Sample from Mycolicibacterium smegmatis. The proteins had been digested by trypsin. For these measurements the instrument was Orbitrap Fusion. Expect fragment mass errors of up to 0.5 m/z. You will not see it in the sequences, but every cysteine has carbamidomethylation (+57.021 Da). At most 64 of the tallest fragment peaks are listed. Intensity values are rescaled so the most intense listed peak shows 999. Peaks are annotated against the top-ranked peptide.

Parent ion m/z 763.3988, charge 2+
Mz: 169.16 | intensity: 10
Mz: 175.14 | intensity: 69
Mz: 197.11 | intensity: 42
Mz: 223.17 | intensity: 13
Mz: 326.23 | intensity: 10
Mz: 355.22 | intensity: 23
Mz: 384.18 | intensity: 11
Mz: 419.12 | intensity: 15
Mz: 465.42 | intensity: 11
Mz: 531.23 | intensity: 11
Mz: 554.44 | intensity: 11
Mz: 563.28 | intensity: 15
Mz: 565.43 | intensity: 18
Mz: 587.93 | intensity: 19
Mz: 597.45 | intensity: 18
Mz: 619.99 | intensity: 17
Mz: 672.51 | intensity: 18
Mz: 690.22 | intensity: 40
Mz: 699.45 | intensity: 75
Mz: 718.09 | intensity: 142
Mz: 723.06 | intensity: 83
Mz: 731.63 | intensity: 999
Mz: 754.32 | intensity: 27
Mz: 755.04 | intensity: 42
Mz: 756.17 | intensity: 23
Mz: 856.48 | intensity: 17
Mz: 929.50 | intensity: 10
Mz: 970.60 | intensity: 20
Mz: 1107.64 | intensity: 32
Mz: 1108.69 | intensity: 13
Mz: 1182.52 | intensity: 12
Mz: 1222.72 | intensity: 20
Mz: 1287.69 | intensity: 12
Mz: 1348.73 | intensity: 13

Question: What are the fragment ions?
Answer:
175.14: y1
597.45: y5
970.60: y9
1107.64: y10
1222.72: y11
690.22: y12++
754.32: precursor-H2O++
1108.69: y10 iso1

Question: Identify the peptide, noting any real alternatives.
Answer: M[Oxidation]RDHNSTAPVLIR
Confidence: high

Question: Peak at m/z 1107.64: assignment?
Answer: At m/z 1107.64 the ion is y10, which denotes the last 10 residues (HNSTAPVLIR), charge 1+.